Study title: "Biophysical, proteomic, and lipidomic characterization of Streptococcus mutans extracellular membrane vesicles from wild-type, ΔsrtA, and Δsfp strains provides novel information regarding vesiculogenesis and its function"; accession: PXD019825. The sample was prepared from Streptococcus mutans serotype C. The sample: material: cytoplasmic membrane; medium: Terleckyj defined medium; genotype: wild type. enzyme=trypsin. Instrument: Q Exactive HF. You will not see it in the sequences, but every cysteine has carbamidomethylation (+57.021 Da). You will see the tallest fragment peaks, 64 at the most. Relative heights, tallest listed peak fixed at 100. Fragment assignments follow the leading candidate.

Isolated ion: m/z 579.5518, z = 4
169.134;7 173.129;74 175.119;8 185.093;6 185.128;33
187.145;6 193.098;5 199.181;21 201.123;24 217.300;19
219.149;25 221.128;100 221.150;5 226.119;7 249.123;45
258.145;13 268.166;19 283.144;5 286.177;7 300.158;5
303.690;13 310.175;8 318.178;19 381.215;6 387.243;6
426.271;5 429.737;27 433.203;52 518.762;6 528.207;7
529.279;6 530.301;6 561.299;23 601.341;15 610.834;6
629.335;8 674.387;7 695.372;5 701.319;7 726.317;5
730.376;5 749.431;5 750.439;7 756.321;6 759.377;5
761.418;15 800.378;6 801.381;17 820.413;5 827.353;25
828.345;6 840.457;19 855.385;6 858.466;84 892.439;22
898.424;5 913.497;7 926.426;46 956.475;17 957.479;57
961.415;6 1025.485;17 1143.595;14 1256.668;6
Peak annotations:
318.178  y3
433.203  y4
561.299  y5
674.387  y6
761.418  y7
381.215  y7 2+
858.466  y8
429.737  y8 2+
1143.595  y11
1256.668  y12
892.439  y17 2+
185.128  b2
286.177  b3
840.457  y8-H2O
268.166  b3-H2O
730.376  b7-H2O
300.158  internal IDA
426.271  internal PSIK
Call: ALTFVTDSSHIDAVPSIKN[Deamidated]GNK
Est. probability: 95%
Molecular formula: C101H163N27O35 | Intensity explained: 34% | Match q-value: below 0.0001 | Precursor neutral mass: 2314.178 Da | Order not shown by the fragments: A1-L2, F4-V5, T6-H10, D12-V14, G20-K22